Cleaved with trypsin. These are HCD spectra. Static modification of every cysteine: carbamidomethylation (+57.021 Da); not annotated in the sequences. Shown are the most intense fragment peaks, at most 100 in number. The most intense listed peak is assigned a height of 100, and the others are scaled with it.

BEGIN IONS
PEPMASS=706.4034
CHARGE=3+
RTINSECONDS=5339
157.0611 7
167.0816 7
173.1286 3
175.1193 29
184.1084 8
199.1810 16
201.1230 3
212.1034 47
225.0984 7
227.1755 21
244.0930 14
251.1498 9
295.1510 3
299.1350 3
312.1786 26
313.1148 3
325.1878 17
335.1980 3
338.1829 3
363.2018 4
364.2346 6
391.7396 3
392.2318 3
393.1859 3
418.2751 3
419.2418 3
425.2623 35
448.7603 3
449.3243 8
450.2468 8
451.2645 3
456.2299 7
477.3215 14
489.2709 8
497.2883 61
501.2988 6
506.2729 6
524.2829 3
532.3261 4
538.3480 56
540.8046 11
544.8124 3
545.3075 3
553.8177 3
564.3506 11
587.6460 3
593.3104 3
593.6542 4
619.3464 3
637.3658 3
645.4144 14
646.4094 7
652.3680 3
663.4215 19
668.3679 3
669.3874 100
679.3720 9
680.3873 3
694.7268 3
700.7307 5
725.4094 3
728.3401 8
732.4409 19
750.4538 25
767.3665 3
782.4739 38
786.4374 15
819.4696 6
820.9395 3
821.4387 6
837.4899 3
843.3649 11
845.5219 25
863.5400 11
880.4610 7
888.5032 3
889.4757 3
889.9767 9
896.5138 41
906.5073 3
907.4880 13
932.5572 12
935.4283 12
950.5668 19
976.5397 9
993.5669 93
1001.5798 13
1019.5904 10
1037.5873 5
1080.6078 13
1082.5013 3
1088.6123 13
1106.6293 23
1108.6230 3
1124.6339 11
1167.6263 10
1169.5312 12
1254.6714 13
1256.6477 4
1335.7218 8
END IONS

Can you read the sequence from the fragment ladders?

Charge 3+ and m/z 706.4034 put the neutral mass of the precursor at 2116.188 Da.

y ladder as read from the C-terminus, with water plus a proton (19.018) as the base:
y1 175.1193: +156.1015 = R
y2 312.1786: +137.0593 = H
y3 425.2623: +113.0837 = L/I
y4 538.3480: +113.0857 = L/I
y5 669.3874: +131.0394 = M
y6 782.4739: +113.0865 = L/I
y7 896.5138: +114.0399 = N
y8 993.5669: +97.0531 = P
y9 1080.6078: +87.0409 = S
y10 1167.6263: +87.0185 = S
y11 1254.6714: +87.0451 = S
From: last y ion; to: whole peptide (MH+); difference: 862.52 = an open gap

Series: b; read from: N-terminus; start: a proton (1.007):
b2 227.1755: +226.1682 = a gap consistent with L/I + L/I
b4 477.3215: +250.1460 = possibly H + L/I
b5 564.3506: +87.0291 = S
b6 663.4215: +99.0709 = V
b7 750.4538: +87.0323 = S
b8 863.5400: +113.0862 = L/I
b9 950.5668: +87.0268 = S
b11 1124.6339: +174.0671 = a gap consistent with S + S
b13 1335.7218: +211.0879 = possibly N + P

Together the steps give {226.1682}{250.1460}SVSLSSSPNLMLLHR, with each open stretch written as its mass. Leu and Ile weigh the same, so both are written L.

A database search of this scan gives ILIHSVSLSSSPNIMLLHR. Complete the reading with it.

IL weighs 226.168, for the gap of 226.1682.
IH weighs 250.143, for the gap of 250.1460.
Total: 2116.183 Da calculated, 2116.188 Da from the precursor.

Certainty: 99%
Fragment annotation: 173.1286 -> internal-SL-CO; 175.1193 -> y1; 184.1084 -> internal-PN-CO; 199.1810 -> a2; 201.1230 -> internal-SL; 212.1034 -> internal-PN; 225.0984 -> internal-HS; 227.1755 -> b2; 251.1498 -> internal-IH; 295.1510 -> y2-NH3; 299.1350 -> internal-SPN; 312.1786 -> y2; 325.1878 -> internal-PNI; 335.1980 -> y5 2+; 338.1829 -> internal-IHS; 364.2346 -> internal-LIH; 391.7396 -> y6 2+; 425.2623 -> y3; 448.7603 -> y7 2+; 449.3243 -> a4; 451.2645 -> internal-LIHS; 456.2299 -> internal-PNIM; 477.3215 -> b4; 497.2883 -> y8 2+; 538.3480 -> y4; 540.8046 -> y9 2+; 553.8177 -> b11-H2O 2+; 564.3506 -> b5; 645.4144 -> b6-H2O; 652.3680 -> y5-NH3; 663.4215 -> b6; 668.3679 -> b13 2+; 669.3874 -> y5; 700.7307 -> precursor-NH3 3+; 732.4409 -> b7-H2O; 750.4538 -> b7; 782.4739 -> y6; 820.9395 -> y15 2+; 821.4387 -> y15 2+ isotope; 845.5219 -> b8-H2O; 863.5400 -> b8; 880.4610 -> y16-H2O 2+; 889.4757 -> y16 2+; 896.5138 -> y7; 932.5572 -> b9-H2O; 950.5668 -> b9; 976.5397 -> y8-NH3; 993.5669 -> y8; 1019.5904 -> b10-H2O; 1080.6078 -> y9; 1106.6293 -> b11-H2O; 1124.6339 -> b11; 1167.6263 -> y10; 1254.6714 -> y11; 1335.7218 -> b13